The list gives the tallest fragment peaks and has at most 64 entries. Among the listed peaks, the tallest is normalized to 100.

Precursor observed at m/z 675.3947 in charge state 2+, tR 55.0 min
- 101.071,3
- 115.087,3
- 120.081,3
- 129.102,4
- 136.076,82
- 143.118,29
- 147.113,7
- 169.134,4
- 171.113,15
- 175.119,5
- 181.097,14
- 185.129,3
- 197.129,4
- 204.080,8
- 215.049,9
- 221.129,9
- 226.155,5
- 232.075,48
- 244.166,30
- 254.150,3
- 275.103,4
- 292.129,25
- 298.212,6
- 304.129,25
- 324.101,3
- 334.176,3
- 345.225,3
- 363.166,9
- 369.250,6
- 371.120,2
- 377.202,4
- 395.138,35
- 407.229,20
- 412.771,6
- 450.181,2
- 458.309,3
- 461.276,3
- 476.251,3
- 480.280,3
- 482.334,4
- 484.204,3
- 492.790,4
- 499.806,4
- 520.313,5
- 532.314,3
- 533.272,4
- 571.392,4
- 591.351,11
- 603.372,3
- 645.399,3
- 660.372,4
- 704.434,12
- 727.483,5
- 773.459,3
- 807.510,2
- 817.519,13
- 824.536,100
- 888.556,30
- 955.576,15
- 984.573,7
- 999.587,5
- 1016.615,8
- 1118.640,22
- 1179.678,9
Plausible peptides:
* AVYQALLAIYPK, probability 0.99
Chemical formula: C66H104N14O16; Matched intensity: 44%; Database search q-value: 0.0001; Source protein: Glycine--tRNA ligase beta subunit (glyS, Q55690); Observed mass: 1348.775 Da; Stretches of unproven order: A1-V2
Ions assigned:
  101.071 immonium Q
  129.102 y1-18
  136.076 immonium Y
  143.118 a2
  147.113 y1
  171.113 b2
  226.155 y2-18
  244.166 y2
  298.212 internal ALL
  334.176 b3
  363.166 internal YQA
  369.250 internal ALLA
  407.229 y3
  461.276 internal LAIY
  476.251 internal YQAL
  520.313 y4
  533.272 b5
  591.351 y5
  704.434 y6
  817.519 y7
  888.556 y8
  999.587 y9-17
  1016.615 y9
  1179.678 y10

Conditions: The biological material was derived from Synechocystis sp. PCC 6803 substr. GT-I. The proteins were cleaved with trypsin. For these measurements the instrument was Q Exactive HF and fragmentation was done by HCD.